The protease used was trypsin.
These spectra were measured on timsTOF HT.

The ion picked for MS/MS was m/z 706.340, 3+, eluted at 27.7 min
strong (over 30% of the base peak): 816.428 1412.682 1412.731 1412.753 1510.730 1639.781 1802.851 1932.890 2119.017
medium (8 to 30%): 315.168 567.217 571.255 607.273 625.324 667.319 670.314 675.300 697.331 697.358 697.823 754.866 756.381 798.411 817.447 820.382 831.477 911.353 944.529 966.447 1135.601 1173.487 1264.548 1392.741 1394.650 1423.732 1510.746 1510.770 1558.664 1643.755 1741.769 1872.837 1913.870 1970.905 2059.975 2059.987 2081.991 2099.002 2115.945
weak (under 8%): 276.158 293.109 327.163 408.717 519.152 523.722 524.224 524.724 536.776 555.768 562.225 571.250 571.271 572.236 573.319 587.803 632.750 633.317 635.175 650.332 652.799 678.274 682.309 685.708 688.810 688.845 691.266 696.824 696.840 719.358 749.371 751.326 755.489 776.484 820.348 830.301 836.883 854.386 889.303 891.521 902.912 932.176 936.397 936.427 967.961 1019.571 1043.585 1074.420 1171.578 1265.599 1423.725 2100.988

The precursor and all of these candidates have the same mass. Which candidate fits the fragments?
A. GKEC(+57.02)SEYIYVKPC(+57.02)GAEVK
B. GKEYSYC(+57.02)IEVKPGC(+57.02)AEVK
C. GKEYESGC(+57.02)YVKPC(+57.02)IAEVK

Answer: C

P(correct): 0.99
Identified fragments: 315.17 -> b3, 408.72 -> y7^2, 571.26 -> internal PC(+57.02)IAE, 607.27 -> b5, 751.33 -> b7, 798.41 -> y7-H2O, 816.43 -> y7, 820.38 -> y14^2, 911.35 -> b8, 936.43 -> b16^2, 944.53 -> y8, 966.45 -> y16^2, 1043.59 -> y9, 1074.42 -> b9, 1173.49 -> b10, 1423.73 -> y12, 1510.75 -> y13, 1558.66 -> b13, 1639.78 -> y14, 1802.85 -> y15, 1913.87 -> y16-H2O, 1970.91 -> b17, 2059.99 -> y17